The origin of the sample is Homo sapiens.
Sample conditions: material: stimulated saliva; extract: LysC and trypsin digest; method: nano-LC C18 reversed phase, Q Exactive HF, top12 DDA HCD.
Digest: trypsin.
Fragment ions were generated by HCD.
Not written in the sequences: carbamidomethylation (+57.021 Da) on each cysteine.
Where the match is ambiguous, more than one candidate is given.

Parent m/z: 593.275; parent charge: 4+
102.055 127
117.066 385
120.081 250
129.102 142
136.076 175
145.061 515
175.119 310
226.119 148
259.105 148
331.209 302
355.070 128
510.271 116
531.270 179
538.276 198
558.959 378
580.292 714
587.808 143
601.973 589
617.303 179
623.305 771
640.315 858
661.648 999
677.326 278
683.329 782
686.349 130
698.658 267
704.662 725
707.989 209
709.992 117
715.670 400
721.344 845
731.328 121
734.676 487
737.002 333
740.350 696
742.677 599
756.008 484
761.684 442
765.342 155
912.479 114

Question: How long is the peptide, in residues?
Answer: A total of 20 residues.

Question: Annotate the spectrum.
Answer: 102.055 imm. E, 117.066 a2, 120.081 imm. F, 145.061 b2, 175.119 y1, 259.105 b3, 331.209 y3, 531.270 y13^3, 538.276 y9^2, 580.292 y14^3, 587.808 y10^2, 623.305 y15^3, 661.648 y16^3, 704.662 y17^3, 742.677 y18^3, 761.684 y19^3

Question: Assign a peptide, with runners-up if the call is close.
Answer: SGNEDEFRNM(+15.99)VTRCNNVGVR
Match confidence: 99%

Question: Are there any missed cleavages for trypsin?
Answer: The peptide has 2, after R8 and R13.

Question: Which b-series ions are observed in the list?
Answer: b2 and b3.

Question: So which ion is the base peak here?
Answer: Ion: y16^3. m/z: 661.648. Corresponds to the last 16 residues (DEFRNMVTRCNNVGVR), charge 3+.

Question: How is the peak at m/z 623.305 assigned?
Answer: The annotation at m/z 623.305 is y15^3, which stands for the last 15 residues (EFRNMVTRCNNVGVR), charge 3+.